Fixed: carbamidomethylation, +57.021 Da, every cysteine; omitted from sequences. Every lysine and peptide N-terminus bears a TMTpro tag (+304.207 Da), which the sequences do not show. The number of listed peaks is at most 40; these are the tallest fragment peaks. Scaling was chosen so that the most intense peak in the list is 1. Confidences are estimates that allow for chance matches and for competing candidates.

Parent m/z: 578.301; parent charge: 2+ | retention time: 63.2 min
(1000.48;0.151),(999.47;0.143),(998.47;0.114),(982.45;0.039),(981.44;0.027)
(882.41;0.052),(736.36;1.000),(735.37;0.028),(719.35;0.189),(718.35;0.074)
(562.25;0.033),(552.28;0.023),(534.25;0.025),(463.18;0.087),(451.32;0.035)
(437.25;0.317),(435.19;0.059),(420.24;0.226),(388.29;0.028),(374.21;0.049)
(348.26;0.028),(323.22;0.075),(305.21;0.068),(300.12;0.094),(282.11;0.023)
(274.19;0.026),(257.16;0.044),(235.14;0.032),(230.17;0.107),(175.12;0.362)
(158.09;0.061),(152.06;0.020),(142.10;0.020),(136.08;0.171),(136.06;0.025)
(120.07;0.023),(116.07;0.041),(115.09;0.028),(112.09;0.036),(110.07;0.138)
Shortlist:
1. DPSDYVR (firm)
Mods: only the fixed ones; Calculated mass: 1154.5892 Da; Explained intensity: 70%; Bonds covered: 5 of 6; Protein match: RNA-binding protein 42 (RBM42, Q9BTD8); Position in protein: 431-437; Species: Homo sapiens; Precursor neutral mass: 1154.587 Da; Residues the ladder does not order: P2-S3
Interpreted peaks: 112.09 [Imm-R-NH3] | 136.08 [Imm-Y] | 158.09 [y1-NH3] | 175.12 [y1] | 257.16 [y2-NH3] | 274.19 [y2] | 282.11 [int. PSD-H2O] | 300.12 [int. PSD] | 305.21 [cleaved tag] | 420.24 [b1] | 437.25 [y3] | 463.18 [int. PSDY] | 552.28 [y4] | 562.25 [int. PSDYV] | 718.35 [y6-H2O] | 719.35 [b4] | 736.36 [y6] | 882.41 [b5]

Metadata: The biological source of the sample is Homo sapiens. The proteins had been digested by trypsin. Peptides were fragmented with HCD and the spectra were recorded on Orbitrap Exploris 480.